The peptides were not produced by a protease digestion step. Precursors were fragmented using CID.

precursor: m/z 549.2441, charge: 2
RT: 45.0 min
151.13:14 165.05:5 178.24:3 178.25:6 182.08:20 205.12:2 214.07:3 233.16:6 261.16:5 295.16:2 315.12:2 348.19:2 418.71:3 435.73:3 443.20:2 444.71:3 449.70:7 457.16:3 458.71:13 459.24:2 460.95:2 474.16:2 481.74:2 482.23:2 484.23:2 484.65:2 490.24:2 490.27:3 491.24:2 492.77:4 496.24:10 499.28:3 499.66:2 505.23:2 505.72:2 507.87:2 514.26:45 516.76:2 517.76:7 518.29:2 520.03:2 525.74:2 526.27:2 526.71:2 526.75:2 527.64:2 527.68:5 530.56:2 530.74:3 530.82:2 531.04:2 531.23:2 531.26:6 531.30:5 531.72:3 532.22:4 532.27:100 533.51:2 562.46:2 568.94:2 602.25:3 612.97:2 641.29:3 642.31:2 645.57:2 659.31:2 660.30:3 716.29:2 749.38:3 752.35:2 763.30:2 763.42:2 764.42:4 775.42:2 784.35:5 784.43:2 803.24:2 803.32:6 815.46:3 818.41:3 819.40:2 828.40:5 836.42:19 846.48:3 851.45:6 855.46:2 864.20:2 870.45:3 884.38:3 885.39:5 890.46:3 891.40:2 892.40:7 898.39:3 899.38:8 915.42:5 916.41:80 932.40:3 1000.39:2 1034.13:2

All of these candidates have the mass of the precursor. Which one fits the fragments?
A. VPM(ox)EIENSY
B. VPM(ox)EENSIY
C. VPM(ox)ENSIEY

B, namely VPM(ox)EENSIY. Series b and y, matched ions: 2 for A, 7 for B and 2 for C.

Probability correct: 0.95
Ion assignments: 182.08 y1 | 295.16 y2 | 496.24 y4 | 602.25 b5 | 716.29 b6 | 803.32 b7 | 916.41 b8 | 898.39 b8-H2O | 899.38 b8-NH3